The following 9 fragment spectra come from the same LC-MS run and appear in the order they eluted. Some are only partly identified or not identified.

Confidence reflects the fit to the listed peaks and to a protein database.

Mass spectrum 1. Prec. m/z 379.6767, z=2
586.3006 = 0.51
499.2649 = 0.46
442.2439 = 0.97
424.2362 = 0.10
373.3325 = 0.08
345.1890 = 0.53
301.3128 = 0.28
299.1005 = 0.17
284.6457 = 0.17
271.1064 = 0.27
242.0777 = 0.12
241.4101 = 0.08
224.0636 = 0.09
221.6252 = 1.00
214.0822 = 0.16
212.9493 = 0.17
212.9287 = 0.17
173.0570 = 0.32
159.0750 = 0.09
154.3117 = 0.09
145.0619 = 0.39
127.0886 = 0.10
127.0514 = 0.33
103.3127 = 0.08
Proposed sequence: GDSGPP(ox)GR
Estimated probability: 0.70
Alternatives: another sequence or form, 0.30
Marked peaks: a2 (145.06), b2 (173.06), y4^2+ (221.63), b3-H2O (242.08), y6-H2O^2+ (284.65), b4-H2O (299.10), y3 (345.19), y4-H2O (424.24), y4 (442.24), y5 (499.26), y6 (586.30)

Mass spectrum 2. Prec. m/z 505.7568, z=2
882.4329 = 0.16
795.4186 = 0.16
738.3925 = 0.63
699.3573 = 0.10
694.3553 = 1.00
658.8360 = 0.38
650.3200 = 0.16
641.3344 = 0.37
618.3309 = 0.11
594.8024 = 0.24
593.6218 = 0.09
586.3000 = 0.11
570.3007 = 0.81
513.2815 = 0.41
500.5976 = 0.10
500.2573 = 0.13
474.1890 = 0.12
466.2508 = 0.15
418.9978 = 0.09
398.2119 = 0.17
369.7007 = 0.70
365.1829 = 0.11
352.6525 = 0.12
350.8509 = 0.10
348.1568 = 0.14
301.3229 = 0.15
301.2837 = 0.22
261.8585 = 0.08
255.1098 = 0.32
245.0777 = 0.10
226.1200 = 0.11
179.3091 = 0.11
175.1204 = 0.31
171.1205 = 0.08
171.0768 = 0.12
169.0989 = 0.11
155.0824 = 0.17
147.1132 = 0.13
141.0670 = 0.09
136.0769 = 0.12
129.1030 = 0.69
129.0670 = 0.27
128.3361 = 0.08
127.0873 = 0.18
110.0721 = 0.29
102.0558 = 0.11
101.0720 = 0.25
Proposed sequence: GASGPAGPSGPR
Estimated probability: 0.99
Alternatives: none
Marked peaks: a2 (101.07), int(GP-CO) (127.09), b2 (129.07), int(GP) (155.08), int(PA) (169.10), y1 (175.12), int(GPA) (226.12), b4-H2O (255.11), y8^2+ (369.70), y9^2+ (398.21), y5 (513.28), y6 (570.30), y7 (641.33), y8 (738.39), y9 (795.42)

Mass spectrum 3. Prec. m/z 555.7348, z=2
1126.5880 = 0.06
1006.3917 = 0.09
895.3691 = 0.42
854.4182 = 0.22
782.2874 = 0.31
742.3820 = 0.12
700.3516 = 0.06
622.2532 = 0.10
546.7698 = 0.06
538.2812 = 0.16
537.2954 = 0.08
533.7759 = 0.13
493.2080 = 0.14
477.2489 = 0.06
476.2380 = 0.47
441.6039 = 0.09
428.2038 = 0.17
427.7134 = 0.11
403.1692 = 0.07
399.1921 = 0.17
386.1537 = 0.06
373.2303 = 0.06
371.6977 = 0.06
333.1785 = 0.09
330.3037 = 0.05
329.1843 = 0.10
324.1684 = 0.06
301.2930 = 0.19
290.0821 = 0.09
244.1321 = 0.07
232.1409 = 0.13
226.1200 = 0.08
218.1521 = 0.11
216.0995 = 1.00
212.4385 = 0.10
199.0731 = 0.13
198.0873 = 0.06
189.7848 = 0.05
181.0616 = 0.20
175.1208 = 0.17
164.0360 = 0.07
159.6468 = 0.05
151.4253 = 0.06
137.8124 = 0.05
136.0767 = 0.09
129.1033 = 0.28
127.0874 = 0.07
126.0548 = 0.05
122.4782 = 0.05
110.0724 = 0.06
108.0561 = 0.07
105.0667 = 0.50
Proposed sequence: SQLC(cam)EC(cam)DKA
Estimated probability: 0.99
Alternatives: none
Marked peaks: b2-H2O (198.09), b2-NH3 (199.07), b2 (216.10), y2 (218.15), b3 (329.18), y3 (333.18), int(LC(cam)E) (403.17), y4 (493.21), y5 (622.25), y6 (782.29), y7 (895.37)

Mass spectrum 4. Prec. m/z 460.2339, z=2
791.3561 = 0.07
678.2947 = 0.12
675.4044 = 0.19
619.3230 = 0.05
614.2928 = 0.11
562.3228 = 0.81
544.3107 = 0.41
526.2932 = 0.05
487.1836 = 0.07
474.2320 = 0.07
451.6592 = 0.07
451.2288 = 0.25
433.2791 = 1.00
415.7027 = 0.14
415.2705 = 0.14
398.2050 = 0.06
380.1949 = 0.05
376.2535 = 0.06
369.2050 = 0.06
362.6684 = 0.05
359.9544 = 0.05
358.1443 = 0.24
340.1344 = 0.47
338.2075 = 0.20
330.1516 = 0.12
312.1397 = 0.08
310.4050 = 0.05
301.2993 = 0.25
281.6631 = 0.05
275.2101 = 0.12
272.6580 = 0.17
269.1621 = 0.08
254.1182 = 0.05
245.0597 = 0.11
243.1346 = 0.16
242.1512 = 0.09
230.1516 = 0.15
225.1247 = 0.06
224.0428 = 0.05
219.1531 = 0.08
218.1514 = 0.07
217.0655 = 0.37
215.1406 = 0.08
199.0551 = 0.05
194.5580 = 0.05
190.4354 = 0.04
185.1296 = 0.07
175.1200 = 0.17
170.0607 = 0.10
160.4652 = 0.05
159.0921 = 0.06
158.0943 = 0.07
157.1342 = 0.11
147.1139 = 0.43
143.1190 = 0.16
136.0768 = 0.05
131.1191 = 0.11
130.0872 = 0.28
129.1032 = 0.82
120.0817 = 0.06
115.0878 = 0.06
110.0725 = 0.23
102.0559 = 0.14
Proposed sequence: C(pyrocam)TLEGTKK
Estimated probability: 0.75
Alternatives: another sequence or form, 0.25
Marked peaks: E immonium (102.06), y1-H2O (129.10), y1-NH3 (130.09), y1 (147.11), int(TL) (215.14), a2 (217.07), int(LE-H2O) (225.12), int(TK) (230.15), int(LE) (243.13), b2 (245.06), y5-H2O^2+ (272.66), y2 (275.21), y5^2+ (281.66), a3 (330.15), y6^2+ (338.21), b3-H2O (340.13), b3 (358.14), y3 (376.25), y4-H2O (415.27), y4 (433.28), p-H2O^2+ (451.23), b4 (487.18), y5-H2O (544.31), y5 (562.32), y6 (675.40)

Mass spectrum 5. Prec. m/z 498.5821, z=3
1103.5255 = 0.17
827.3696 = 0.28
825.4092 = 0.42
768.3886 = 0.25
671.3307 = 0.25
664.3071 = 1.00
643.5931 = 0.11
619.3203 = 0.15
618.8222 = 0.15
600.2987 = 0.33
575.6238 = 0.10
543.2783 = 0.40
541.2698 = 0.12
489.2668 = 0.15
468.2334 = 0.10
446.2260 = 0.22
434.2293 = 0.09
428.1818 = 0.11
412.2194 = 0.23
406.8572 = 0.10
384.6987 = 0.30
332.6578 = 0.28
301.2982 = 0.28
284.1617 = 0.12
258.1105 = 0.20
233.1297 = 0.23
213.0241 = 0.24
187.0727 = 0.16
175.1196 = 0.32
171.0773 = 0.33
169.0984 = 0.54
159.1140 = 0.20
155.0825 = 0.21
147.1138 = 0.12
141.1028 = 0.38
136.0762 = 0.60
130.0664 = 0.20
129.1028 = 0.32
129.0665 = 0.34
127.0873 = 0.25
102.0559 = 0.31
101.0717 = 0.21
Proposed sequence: AGEP(ox)GLQGPAGPP(ox)GEK
Estimated probability: 0.70
Alternatives: another sequence or form, 0.30
Marked peaks: a2 (101.07), E immonium (102.06), b2 (129.07), y1-H2O (129.10), y2-NH3^2+ (130.07), y1 (147.11), b3 (258.11), int(P(ox)GL) (284.16), y8^2+ (384.70), int(P(ox)GLQ) (412.22), b5 (428.18), y4 (446.23), y10-H2O^2+ (468.23), b6 (541.27), y5 (543.28), y6 (600.30), y13^2+ (618.82), y13^2+ 13C (619.32), y7 (671.33), y8 (768.39), y9 (825.41)

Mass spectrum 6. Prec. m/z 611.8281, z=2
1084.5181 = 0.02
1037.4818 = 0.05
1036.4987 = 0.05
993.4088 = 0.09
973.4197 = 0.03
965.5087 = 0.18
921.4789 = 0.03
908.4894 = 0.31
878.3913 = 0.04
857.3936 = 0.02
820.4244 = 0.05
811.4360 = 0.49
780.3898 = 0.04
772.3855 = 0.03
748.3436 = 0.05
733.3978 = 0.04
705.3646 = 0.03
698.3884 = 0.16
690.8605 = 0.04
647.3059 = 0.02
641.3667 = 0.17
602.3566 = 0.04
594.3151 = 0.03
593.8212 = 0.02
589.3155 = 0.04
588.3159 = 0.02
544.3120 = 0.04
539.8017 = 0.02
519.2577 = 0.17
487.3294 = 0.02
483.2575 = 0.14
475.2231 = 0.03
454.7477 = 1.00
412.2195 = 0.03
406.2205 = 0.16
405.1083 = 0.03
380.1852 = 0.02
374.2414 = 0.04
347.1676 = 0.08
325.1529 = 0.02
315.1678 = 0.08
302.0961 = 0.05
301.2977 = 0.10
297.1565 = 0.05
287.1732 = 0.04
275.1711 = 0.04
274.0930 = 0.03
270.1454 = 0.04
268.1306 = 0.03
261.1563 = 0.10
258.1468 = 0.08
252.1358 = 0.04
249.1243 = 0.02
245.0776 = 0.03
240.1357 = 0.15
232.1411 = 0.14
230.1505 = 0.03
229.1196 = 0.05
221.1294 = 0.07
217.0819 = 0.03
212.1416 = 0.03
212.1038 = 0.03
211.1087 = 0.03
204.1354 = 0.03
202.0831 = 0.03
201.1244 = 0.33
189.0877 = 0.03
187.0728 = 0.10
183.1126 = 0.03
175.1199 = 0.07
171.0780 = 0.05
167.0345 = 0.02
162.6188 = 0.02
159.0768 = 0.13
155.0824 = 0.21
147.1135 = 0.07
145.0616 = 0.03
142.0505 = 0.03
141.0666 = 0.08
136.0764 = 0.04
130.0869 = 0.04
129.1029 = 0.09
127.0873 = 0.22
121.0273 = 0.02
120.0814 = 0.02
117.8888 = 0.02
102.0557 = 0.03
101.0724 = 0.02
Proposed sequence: GSLGPP(ox)GPP(ox)GLGGK
Estimated probability: 0.75
Alternatives: another sequence or form, 0.25
Marked peaks: int(GP-CO) (127.09), y1-H2O (129.10), y1-NH3 (130.09), b2 (145.06), y1 (147.11), int(GP) (155.08), int(P(ox)G) (171.08), int(PP(ox)-CO) (183.11), int(SL) (201.12), y2 (204.14), int(PP(ox)) (211.11), a3 (230.15), b3-H2O (240.14), b3 (258.15), y3 (261.16), int(GPP(ox)) (268.13), a4 (287.17), b4-H2O (297.16), b4 (315.17), int(GPP(ox)G) (325.15), y4 (374.24), y9^2+ (406.22), b5 (412.22), y10^2+ (454.75), y11^2+ (483.26), y12^2+ (539.80), y6 (544.31), y7 (641.37), y8 (698.39), y9 (811.44), y10 (908.49), y11 (965.51)

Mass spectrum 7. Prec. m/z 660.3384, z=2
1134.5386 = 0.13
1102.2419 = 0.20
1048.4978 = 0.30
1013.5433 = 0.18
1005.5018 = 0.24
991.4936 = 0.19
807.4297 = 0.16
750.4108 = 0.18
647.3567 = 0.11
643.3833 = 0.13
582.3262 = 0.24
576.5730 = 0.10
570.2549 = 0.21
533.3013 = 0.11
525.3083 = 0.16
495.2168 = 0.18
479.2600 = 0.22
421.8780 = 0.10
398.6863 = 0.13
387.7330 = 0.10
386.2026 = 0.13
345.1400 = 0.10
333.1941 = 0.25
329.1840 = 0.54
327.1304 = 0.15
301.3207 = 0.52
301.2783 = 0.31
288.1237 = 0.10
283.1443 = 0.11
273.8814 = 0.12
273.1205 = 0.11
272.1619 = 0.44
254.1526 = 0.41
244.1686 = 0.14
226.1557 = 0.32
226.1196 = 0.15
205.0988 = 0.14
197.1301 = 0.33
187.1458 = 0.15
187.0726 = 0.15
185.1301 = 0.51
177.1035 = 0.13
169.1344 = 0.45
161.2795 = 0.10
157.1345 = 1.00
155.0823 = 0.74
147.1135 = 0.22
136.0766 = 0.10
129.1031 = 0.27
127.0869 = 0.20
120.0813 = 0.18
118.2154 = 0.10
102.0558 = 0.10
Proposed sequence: GETGPAGPAGPVGPVG
Estimated probability: 0.99
Alternatives: none
Marked peaks: E immonium (102.06), b2 (187.07), int(GPA) (226.12), y3-H2O (254.15), y3 (272.16), int(GPAG) (283.14), b3 (288.12), b4-H2O (327.13), y4 (329.18), b4 (345.14), int(PAGPVG) (479.26), b6-H2O (495.22), y6 (525.31), b7 (570.25), y7 (582.33), y9 (750.41), y10 (807.43), b12 (991.49), b13 (1048.50)

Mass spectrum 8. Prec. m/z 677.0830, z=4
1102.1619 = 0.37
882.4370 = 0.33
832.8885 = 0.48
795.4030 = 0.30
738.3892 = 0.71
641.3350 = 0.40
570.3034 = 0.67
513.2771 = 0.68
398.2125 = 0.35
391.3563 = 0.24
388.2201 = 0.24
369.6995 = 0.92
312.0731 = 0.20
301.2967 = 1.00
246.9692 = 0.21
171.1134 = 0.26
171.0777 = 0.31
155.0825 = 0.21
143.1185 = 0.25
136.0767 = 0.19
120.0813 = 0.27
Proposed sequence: GFTGLQGLP(ox)GPP(ox)GPSGDQGASGPAGPSGPR
Estimated probability: 0.35
Alternatives: another sequence or form, 0.65
Marked peaks: F immonium (120.08), int(GL-CO) (143.12), int(GP) (155.08), int(P(ox)G) (171.08), int(GL) (171.11), y8^2+ (369.70), y9^2+ (398.21), y5 (513.28), y6 (570.30), y7 (641.34), y8 (738.39), y9 (795.40), y19^2+ (832.89), y10 (882.44)

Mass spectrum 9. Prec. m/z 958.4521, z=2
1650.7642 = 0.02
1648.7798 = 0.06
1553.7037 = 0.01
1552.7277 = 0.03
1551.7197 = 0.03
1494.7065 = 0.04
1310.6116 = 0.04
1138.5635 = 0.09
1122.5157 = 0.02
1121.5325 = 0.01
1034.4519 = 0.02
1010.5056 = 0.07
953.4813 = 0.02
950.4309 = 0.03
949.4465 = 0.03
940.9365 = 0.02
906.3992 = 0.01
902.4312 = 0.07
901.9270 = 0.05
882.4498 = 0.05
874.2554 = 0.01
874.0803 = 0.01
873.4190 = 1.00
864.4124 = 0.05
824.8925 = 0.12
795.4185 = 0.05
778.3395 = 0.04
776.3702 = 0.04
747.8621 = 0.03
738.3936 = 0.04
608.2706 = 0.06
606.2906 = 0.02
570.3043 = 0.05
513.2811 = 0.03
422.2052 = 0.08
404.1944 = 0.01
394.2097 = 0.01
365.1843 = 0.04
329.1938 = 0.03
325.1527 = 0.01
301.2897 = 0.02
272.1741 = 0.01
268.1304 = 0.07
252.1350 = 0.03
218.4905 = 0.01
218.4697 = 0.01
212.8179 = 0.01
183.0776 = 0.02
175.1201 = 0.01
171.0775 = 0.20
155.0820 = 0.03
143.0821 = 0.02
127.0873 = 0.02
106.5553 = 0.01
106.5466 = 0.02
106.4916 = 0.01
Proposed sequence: GP(ox)PGPALPATM(ox)NNSSSETR
Estimated probability: 0.30
Alternatives: another sequence or form, 0.70
Marked peaks: int(PG-CO) (127.09), a2 (143.08), int(PG) (155.08), b2 (171.08), y1 (175.12), int(PGP) (252.14), b3 (268.13), b4 (325.15), int(P(ox)PGP) (365.18), a5 (394.21), b5-H2O (404.19), b5 (422.21), y14^2+ (747.86), y16^2+ (824.89), y17-H2O^2+ (864.41), y17^2+ (873.42), p-H2O^2+ (949.45), y14 (1494.71), y16 (1648.78)

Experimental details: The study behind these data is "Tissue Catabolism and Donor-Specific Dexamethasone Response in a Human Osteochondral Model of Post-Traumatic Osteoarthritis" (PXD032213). Organism(s): Homo sapiens. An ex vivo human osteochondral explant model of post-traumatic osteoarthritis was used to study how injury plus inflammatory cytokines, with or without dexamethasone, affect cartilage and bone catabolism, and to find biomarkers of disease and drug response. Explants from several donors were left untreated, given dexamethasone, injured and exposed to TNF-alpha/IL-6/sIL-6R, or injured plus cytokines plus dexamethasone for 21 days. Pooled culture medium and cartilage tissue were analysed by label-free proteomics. Sample conditions: material: explant culture medium; clinical group: normal (Collins grade 0-1); treatment: no treatment; time: pooled medium days 3-21; medium: low-glucose phenol red-free DMEM. Proteins were proteolysed with trypsin. Mass spectrometer: Q Exactive HF-X. Fragmentation method: HCD.